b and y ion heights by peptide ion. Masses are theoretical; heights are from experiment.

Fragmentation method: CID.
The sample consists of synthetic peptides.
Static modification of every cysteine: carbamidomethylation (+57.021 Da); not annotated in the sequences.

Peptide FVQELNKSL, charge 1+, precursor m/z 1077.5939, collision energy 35
[
  347.229 | 1 y3
  375.203 | 6 b3
  461.272 | 10 y4
  504.245 | 24 b4
  574.356 | 6 y5
  617.329 | 33 b5
  703.398 | 7 y6
  731.372 | 33 b6
  831.457 | 6 y7
  859.467 | 25 b7
  930.525 | 2 y8
  946.499 | 100 b8
]

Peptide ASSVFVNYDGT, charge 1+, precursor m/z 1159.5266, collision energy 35
[
  455.177 | 6 y4
  492.245 | 11 b5
  569.220 | 24 y5
  591.314 | 31 b6
  668.289 | 32 y6
  705.357 | 18 b7
  815.357 | 81 y7
  868.420 | 60 b8
  914.425 | 16 y8
  983.447 | 100 b9
  1001.457 | 23 y9
  1040.468 | 38 b10
  1088.490 | 13 y10
]

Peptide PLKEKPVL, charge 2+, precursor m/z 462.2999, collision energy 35
[
  211.144 | 12 b2
  328.223 | 9 y3
  339.239 | 5 b3
  347.218 | 2 b6++
  357.231 | 9 y6++
  396.753 | 100 b7++
  413.773 | 12 y7++
  456.318 | 7 y4
  468.282 | 5 b4
  585.361 | 14 y5
  596.377 | 8 b5
  693.429 | 1 b6
  713.456 | 45 y6
  792.498 | 3 b7
  826.540 | 6 y7
]

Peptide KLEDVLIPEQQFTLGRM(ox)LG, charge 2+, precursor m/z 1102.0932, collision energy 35
[
  371.229 | 1 b3
  486.256 | 6 b4
  549.281 | 3 y5
  585.324 | 5 b5
  662.365 | 2 y6
  698.408 | 11 b6
  763.413 | 2 y7
  811.492 | 53 b7
  910.482 | 2 y8
  934.517 | 2 b16++
  1008.035 | 3 b17++
  1037.588 | 3 b9
  1038.540 | 5 y9
  1064.577 | 6 b18++
  1166.599 | 4 y10
  1293.705 | 1 b11
  1295.641 | 2 y11
  1392.694 | 100 y12
  1440.773 | 1 b12
  1505.778 | 11 y13
  1618.862 | 6 y14
  1654.905 | 4 b14
  1717.931 | 4 y15
  1832.958 | 1 y16
]

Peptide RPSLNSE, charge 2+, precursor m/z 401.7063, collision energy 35
[
  148.060 | 38 y1
  235.092 | 77 y2
  254.161 | 54 b2
  328.180 | 31 b6++
  349.135 | 23 y3
  454.277 | 31 b4
  549.251 | 23 y5
  568.320 | 100 b5
  655.352 | 85 b6
]

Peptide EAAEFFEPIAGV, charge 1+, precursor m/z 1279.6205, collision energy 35
[
  401.167 | 1 b4
  456.282 | 28 y5
  548.235 | 2 b5
  585.324 | 8 y6
  695.304 | 10 b6
  732.393 | 5 y7
  824.346 | 44 b7
  879.461 | 3 y8
  921.399 | 3 b8
  1008.504 | 6 y9
  1034.483 | 42 b9
  1079.541 | 5 y10
  1105.520 | 100 b10
  1162.542 | 36 b11
]

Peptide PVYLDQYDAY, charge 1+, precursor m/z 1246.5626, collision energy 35
[
  360.192 | 2 b3
  473.276 | 5 b4
  588.303 | 26 b5
  659.267 | 7 y5
  716.361 | 18 b6
  774.294 | 4 y6
  879.425 | 36 b7
  887.378 | 4 y7
  994.452 | 75 b8
  1050.442 | 14 y8
  1065.489 | 100 b9
]